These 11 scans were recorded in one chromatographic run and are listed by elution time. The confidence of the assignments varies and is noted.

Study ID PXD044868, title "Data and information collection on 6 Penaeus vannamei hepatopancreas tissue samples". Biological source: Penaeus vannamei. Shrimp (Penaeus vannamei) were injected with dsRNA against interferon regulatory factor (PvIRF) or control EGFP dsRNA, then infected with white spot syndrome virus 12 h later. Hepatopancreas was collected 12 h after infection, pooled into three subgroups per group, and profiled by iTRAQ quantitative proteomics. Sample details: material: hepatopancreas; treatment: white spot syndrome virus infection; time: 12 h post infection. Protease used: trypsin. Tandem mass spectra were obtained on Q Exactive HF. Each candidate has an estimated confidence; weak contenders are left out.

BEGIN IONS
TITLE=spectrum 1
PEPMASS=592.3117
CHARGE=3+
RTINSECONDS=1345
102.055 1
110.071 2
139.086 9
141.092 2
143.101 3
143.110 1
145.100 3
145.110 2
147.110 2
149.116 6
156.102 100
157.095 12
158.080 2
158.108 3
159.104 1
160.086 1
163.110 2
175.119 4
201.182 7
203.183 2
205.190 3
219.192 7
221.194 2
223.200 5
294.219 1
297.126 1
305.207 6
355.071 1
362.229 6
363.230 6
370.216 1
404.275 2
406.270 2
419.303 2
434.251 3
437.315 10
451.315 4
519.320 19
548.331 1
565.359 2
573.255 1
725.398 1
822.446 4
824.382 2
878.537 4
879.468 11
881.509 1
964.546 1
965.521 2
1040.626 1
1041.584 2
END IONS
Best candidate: NIIHGSDSVESANK(itraq8) 55%
Peak assignments:
y13-17^2	822.446
y1	451.315
y2	565.359
H immonium	110.071
b8	824.382
y2-17	548.331
E immonium	102.055

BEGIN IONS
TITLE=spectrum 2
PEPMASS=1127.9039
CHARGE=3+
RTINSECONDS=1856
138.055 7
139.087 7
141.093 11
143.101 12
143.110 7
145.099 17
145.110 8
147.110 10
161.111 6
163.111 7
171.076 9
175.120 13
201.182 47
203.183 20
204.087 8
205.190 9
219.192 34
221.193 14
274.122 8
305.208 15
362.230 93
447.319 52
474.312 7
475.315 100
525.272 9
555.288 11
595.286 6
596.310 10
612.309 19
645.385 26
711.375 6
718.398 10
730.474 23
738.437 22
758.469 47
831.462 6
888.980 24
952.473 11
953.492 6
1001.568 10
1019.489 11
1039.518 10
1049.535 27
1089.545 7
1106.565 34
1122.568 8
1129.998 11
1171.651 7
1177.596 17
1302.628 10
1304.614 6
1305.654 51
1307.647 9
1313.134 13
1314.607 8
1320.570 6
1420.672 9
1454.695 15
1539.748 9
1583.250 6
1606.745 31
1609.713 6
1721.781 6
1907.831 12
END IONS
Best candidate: (itraq8)-GLP(ox)GIP(ox)GK(itraq8)DGENGEDGAAGPP(ox)GAVGP(ox)P(ox)GPR 35%; else (itraq8)-GLP(ox)GIP(ox)GK(itraq8)DGENGEDGAAGPP(ox)GAVGPP(ox)GP(ox)R 35%
The site of the modification is ambiguous.
Peak assignments (first sequence):
b2	475.315
b1	362.230
a2	447.319
y15	1305.654
b5	758.469
y12	1106.565
y18	1606.745
y11	1049.535
b4	645.385
a5	730.474
b9^2	738.437
y6	612.309
y13	1177.596
y1	175.120
y5	555.288
y10	952.473
internal P(ox)GK(itraq8)D	718.398
y11^2	525.272
y16	1420.672
internal P(ox)G	171.076
y7	711.375
y6-17	595.286
b11^2	831.462

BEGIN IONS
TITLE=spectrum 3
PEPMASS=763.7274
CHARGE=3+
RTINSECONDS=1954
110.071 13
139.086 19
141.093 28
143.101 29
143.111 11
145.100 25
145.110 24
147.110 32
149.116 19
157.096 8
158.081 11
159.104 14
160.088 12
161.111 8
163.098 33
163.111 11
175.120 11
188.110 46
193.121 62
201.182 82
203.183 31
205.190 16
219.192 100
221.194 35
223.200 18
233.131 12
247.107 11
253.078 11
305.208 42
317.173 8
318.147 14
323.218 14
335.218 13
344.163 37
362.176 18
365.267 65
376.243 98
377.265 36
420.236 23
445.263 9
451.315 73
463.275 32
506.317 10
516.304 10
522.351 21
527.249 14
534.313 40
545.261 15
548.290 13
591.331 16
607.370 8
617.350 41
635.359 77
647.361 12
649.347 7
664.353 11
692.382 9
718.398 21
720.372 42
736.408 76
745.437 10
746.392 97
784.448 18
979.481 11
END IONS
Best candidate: (itraq8)-N(deam)QVAM(ox)NPNN(deam)TVFDAK(itraq8) 35%; else (itraq8)-N(deam)QVAM(ox)NPN(deam)NTVFDAK(itraq8) 20%; else (itraq8)-N(deam)QVAM(ox)NPNNTVFDAK(itraq8) at M+1 15%; else (itraq8)-N(deam)QVAM(ox)N(deam)PNNTVFDAK(itraq8) 5%
Peak assignments (first sequence):
y1	451.315
intact tag	305.208
b1	420.236
y2	522.351
b4	718.398
y4	784.448
b2	548.290
b3	647.361
b6	979.481

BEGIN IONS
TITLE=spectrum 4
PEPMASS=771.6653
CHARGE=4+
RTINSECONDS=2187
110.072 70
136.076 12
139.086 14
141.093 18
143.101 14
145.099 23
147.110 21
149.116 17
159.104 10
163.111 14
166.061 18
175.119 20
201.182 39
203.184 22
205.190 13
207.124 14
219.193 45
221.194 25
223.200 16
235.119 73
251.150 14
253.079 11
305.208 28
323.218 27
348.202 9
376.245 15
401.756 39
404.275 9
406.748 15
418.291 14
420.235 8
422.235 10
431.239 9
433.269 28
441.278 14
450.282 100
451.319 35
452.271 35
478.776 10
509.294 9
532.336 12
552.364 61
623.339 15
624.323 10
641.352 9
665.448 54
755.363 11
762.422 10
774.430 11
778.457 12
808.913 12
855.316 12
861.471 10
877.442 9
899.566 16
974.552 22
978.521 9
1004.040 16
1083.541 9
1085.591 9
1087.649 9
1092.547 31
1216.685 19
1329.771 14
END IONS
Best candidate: (itraq8)-QVNQSLLELHGTASGN(deam)NDPHLTK(itraq8) at M+1 50%; else (itraq8)-QVNQSLLELHGTASGNN(deam)DPHLTK(itraq8) at M+1 40%
Peak assignments (first sequence):
y5^2	450.282
internal PH	235.119
H immonium	110.072
y2	552.364
y3	665.448
y4^2	401.756
y1	451.319
b18^2	1092.547
b1	433.269
b6	974.552
b8	1216.685
y5	899.566
internal PH-28	207.124
internal LH	251.150
b9	1329.771
y5-18^2	441.278
b2	532.336
y13^2	808.913
b4	774.430
b11^2	762.422
b5	861.471
internal PHL	348.202
b18-18^2	1083.541
b7	1087.649
y14^2	877.442

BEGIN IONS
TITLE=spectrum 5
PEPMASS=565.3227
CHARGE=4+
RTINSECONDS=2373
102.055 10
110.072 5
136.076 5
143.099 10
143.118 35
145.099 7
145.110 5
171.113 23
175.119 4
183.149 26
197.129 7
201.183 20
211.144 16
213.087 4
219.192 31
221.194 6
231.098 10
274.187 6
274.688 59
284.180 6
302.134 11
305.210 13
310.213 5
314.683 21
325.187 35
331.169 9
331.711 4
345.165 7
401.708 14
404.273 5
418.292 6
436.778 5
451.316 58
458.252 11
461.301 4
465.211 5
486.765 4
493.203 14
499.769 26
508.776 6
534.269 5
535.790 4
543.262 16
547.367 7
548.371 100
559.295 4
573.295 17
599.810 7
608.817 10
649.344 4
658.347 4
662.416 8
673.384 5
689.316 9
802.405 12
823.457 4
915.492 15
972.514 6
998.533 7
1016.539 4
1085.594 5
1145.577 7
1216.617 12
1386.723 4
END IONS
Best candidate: VAPEEHPVLLTEAPLNPK(itraq8) 90%
Theoretical neutral mass: 2257.2625 Da
Matched intensity: 49%
Peak assignments:
y2	548.371
y2^2	274.688
y1	451.316
internal PLN	325.187
a2	143.118
b2	171.113
internal PEEH	493.203
intact tag	305.210
internal TEA	302.134
E immonium	102.055
y3	662.416
b9	972.514
b10	1085.594
H immonium	110.072
y5^2	436.778
internal PVL	310.213
b12^2	658.347
b12-18^2	649.344
b13	1386.723
y3^2	331.711
b9^2	486.765

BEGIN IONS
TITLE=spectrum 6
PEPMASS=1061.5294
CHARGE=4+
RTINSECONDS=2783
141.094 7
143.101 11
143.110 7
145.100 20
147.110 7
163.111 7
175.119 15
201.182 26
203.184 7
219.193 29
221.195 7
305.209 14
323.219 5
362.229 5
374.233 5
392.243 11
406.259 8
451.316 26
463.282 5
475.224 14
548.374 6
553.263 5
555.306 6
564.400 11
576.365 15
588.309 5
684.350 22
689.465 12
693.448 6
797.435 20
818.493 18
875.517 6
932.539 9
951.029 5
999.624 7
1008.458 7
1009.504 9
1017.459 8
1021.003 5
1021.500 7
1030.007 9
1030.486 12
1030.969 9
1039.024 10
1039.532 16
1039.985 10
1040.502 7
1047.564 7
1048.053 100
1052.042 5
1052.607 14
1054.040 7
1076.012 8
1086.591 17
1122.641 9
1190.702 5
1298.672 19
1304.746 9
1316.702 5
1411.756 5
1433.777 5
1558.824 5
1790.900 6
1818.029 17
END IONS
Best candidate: (itraq8)-EK(itraq8)LC(cam)YIALDFESEMN(deam)SYELPDGQVITIGNER 35%; else (itraq8)-EK(itraq8)LC(cam)YIALDFESEMNSYELPDGQVITIGNER at M+1 25%
Deamidation and a 13C precursor both add about 1 Da.
Peak assignments (first sequence):
y12	1298.672
y10	1086.591
y1	175.119
y4	475.224
b4-17	1122.641
a1	406.259
y16	1790.900
y13	1411.756
y5	588.309

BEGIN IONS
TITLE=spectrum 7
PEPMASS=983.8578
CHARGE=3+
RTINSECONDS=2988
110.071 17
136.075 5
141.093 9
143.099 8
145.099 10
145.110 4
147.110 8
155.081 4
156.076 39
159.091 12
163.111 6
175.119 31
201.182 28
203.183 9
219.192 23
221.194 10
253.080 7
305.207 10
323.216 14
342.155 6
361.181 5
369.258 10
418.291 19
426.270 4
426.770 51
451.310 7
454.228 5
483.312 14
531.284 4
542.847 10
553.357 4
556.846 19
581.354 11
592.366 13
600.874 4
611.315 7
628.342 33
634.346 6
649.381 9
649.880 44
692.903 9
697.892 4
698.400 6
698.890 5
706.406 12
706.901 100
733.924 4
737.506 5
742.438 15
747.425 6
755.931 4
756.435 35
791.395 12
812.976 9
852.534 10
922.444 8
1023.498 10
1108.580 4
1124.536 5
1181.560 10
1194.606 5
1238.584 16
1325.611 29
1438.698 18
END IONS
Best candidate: (itraq8)-K(itraq8)DLFAN(deam)NVLSGGTTMYPGIADR 85%; else (itraq8)-K(itraq8)DLFANN(deam)VLSGGTTMYPGIADR 15%
The site of the modification is ambiguous.
Theoretical neutral mass: 2948.5527 Da
Matched intensity: 59%
Peak assignments (first sequence):
b7^2	706.901
b2^2	426.770
b6^2	649.880
b8^2	756.435
y6	628.342
y1	175.119
y13	1325.611
b4^2	556.846
y14	1438.698
y12	1238.584
b3^2	483.312
b5^2	592.366
y7	791.395
y9	1023.498
b2	852.534
y11	1181.560
b1^2	369.258
b9^2	812.976
y8	922.444
y6-17	611.315
b8-18^2	747.425
Y immonium	136.075
y10	1124.536
b1	737.506
y3	361.181
internal PGIAD	454.228
y5	531.284
internal PG	155.081
b7-18^2	697.892

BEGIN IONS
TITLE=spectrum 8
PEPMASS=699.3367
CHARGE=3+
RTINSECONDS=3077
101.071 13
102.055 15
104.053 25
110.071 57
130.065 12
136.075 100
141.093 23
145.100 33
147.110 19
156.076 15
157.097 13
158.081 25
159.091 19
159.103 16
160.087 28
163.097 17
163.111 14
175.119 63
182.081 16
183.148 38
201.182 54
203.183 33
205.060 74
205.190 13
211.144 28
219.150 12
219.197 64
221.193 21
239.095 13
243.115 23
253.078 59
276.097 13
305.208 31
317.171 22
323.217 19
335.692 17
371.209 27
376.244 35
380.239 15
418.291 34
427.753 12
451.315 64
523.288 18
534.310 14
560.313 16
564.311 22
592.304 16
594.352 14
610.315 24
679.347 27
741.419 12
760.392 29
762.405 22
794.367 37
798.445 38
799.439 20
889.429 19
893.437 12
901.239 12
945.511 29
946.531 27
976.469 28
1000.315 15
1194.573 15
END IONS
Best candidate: (itraq8)-AM(ox)SIMN(deam)SFVN(deam)DIFER 90%; else (itraq8)-AM(ox)SIMNSFVN(deam)DIFER at M+1 5%
Deamidation and a 13C precursor both add about 1 Da.
Theoretical neutral mass: 2094.9909 Da
Matched intensity: 17%
Peak assignments (first sequence):
y1	175.119
y6	794.367
b1	376.244
y5	679.347
M immonium	104.053
b3	610.315
y4	564.311
b2	523.288
b3-18	592.304
E immonium	102.055
y7	893.437

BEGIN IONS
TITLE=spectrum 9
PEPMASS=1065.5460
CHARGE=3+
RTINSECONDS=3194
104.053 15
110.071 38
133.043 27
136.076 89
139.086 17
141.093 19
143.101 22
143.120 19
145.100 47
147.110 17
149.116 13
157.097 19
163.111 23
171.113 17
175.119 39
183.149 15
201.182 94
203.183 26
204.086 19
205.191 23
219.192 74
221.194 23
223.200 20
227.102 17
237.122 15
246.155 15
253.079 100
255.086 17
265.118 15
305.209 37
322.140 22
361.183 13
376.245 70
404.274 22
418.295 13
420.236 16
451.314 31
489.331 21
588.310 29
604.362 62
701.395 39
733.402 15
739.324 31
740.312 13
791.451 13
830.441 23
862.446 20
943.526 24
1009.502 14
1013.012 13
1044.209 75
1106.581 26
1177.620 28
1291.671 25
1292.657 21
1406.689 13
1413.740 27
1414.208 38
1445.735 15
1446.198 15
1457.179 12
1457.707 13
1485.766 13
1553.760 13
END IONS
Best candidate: (itraq8)-ALDEEM(ox)K(itraq8)EAFNN(deam)AYLELGGLGER 50%; else (itraq8)-ALDEEM(ox)K(itraq8)EAFN(deam)NAYLELGGLGER 50%
The site of the modification is ambiguous.
Peak assignments (first sequence):
Y immonium	136.076
p-64^3	1044.209
b1	376.245
b3	604.362
y1	175.119
y7	701.395
y6	588.310
y11	1177.620
y10	1106.581
y9	943.526
y8	830.441
b2	489.331
y12	1292.657
b5	862.446
b4	733.402
M immonium	104.053
b12^2	1009.502
y13	1406.689
y3	361.183
y14	1553.760

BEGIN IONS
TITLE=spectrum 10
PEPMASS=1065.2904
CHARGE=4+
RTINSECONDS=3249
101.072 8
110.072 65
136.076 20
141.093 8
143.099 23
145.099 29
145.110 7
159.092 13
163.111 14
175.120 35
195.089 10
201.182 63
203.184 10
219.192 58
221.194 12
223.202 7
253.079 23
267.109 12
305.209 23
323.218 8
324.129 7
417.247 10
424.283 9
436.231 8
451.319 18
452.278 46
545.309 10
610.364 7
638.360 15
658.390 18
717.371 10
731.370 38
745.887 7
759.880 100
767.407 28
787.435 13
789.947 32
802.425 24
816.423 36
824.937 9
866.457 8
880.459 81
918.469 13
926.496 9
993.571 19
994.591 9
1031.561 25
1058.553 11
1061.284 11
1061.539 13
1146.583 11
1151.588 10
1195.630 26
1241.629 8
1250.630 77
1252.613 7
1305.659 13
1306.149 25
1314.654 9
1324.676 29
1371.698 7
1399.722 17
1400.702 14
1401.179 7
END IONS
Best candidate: none found

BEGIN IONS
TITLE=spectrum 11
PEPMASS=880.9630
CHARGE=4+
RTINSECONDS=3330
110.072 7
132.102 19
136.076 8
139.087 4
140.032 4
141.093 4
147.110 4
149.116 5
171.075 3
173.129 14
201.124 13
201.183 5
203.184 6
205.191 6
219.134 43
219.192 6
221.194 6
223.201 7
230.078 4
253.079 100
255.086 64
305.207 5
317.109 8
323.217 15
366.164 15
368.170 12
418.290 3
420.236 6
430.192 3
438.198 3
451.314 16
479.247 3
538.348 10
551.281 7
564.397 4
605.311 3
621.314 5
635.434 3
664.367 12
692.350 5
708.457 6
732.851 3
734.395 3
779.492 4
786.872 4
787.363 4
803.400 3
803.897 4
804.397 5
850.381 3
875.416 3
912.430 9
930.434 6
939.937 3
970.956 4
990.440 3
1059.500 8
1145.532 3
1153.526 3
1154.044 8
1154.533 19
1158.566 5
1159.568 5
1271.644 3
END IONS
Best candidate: (itraq8)-N(deam)MITGTSQADC(cam)AVLIVAAGTGEFEAGISK(itraq8) 85%
Theoretical neutral mass: 3519.8050 Da
Matched intensity: 10%
Peak assignments:
y1	451.314
b3	664.367
y2	538.348
b2	551.281
y4	708.457
b1	420.236
y5	779.492